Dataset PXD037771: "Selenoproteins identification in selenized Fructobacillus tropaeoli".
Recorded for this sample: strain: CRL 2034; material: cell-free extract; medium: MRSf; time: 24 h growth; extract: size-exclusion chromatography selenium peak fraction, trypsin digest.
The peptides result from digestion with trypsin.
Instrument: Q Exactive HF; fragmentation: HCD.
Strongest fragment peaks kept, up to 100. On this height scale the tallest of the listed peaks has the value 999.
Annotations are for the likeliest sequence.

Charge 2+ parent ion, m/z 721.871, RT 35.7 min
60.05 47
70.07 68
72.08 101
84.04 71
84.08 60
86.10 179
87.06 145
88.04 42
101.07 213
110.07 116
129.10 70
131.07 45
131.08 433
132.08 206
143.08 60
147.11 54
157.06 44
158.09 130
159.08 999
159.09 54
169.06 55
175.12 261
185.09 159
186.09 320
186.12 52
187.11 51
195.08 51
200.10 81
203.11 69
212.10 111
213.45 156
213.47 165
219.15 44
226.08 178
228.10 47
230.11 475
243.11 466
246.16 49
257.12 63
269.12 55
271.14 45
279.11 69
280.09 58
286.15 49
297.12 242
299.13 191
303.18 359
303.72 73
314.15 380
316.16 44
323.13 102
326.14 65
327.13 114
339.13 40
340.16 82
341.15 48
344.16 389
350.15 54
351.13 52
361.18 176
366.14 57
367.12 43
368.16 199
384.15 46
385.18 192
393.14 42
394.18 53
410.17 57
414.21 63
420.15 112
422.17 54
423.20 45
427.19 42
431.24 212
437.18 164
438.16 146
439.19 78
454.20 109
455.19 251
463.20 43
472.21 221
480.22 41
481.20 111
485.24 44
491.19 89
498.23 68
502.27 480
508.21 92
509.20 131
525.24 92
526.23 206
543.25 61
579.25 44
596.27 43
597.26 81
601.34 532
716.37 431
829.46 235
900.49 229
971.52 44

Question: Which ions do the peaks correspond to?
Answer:
mz,ion
159.08,b2
601.34,y6
502.27,y5
230.11,b3
243.11,int(NQ)
131.08,a2
716.37,y7
344.16,b4
314.15,int(ANQ)
303.18,y3
186.09,int(AN)
175.12,y1
455.19,b5-NH3
829.46,y8
900.49,y9
472.21,b5
101.07,Q immonium
431.24,y4
526.23,b6-NH3
385.18,int(AANQ)
86.10,L/I immonium
87.06,N immonium
158.09,y1-NH3
327.13,b4-NH3
212.10,b3-H2O
454.20,b5-H2O
72.08,V immonium
525.24,b6-H2O
597.26,b7-NH3
200.10,int(QA)
84.04,Q-NH3 immonium
326.14,b4-H2O
257.12,int(AAN)
414.21,y4-NH3
543.25,b6
143.08,int(AA)
246.16,y2
286.15,y3-NH3
60.05,a1
271.14,int(QAA)
485.24,y5-NH3
316.16,a4
971.52,y10
596.27,b7-H2O
88.04,D immonium

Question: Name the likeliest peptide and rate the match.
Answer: SAANQAALDVAQGAR
Assignment confidence: confident, 99%
Not ruled out: none in contention

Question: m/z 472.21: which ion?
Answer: That peak, m/z 472.21, is b5: the first 5 residues (SAANQ), charge 1+.

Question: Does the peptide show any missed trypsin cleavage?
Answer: Zero missed sites.

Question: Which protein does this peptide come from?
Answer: Aspartate--tRNA(Asp/Asn) ligase (aspS, A0ABM9MLX5), residues 51 to 65.

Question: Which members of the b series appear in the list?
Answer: b2, b3, b4, b5 and b6.